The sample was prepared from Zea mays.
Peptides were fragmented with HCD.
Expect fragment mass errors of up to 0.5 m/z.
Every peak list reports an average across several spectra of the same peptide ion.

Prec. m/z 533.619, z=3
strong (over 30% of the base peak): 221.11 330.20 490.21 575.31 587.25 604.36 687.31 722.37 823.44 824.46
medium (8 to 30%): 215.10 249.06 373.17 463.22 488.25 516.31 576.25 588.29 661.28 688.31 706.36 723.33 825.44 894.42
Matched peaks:
m/z 373.17: y3
m/z 488.25: y4
m/z 490.21: b4
m/z 575.31: y5
m/z 576.25: y5 M+1
m/z 587.25: b5-NH3
m/z 588.29: b5-NH3 M+1
m/z 604.36: b5
m/z 661.28: b12-H2O²⁺
m/z 687.31: b6-H2O
m/z 722.37: y6
m/z 723.33: y6 M+1
m/z 823.44: y7
m/z 824.46: y7 M+1
m/z 894.42: y8
Likeliest peptide: KVDFNTATFSDILK
Match probability: 99%
PTMs: none
Chemical formula: C73H115N17O23
Calculated mass: 1597.8352 Da
Intensity explained: 72%
Stretches of unproven order: K1-F4, I12-K14